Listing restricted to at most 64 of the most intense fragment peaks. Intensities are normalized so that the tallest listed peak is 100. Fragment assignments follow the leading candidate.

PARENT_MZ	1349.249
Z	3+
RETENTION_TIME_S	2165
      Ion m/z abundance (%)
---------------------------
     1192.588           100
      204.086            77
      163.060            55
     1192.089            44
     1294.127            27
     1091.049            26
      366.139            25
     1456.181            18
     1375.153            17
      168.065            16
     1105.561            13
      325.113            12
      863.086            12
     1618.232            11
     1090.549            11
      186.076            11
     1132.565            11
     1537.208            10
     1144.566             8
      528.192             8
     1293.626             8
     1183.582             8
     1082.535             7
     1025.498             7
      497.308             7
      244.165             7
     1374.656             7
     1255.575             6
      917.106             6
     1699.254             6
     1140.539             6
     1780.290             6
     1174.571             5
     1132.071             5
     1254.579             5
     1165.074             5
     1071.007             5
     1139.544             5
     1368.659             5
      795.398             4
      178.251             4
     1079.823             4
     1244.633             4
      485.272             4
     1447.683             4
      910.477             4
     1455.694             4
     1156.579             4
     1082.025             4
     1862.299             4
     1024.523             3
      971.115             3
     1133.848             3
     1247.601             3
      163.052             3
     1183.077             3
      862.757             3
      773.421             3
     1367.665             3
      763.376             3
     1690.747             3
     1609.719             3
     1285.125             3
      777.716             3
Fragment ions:
244.165: y2
497.308: y5
773.421: y7
910.477: y8
1024.523: y9
1139.544: y10
1254.579: y11
1367.665: y12
485.272: b5
1156.579: b11
168.065: HexNAc-2H2O
186.076: HexNAc-H2O
204.086: HexNAc
366.139: HexHexNAc
528.192: Hex2HexNAc
862.757: Y2^3+
1090.549: Y0^2+
1192.089: Y1^2+
1293.626: Y2^2+
1374.656: Y3^2+
1455.694: Y4^2+
863.086: Y2^3+ M+1
1091.049: Y0^2+ M+1
1140.539: y10 M+1
1192.588: Y1^2+ M+1
1255.575: y11 M+1
1294.127: Y2^2+ M+1
1368.659: y12 M+1
1375.153: Y3^2+ M+1
ID: GGKLEN[+1864.6342]LTLDDNHFEGPVPK via the M+1 peak, probability 0.90
Molecular formula: C166H266N28O87
Calculated mass: 4043.7251 Da
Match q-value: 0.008
Measured neutral mass: 4044.725 Da (M+1 peak)
Order taken from the database: G1-E5, N6-T8, F14-E15, G16-V18, P19-K20

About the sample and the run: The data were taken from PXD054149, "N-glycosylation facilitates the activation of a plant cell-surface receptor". The sample originates from Arabidopsis thaliana. The sample: material: seedlings, MIK2-HA gel band; genotype: 35S::MIK2-HA overexpression; time: 2 weeks; medium: 1/2 MS plates; extract: anti-HA immunoprecipitation, in-gel trypsin digest. Digestion enzyme: trypsin. Instrument: Orbitrap Fusion Lumos, HCD.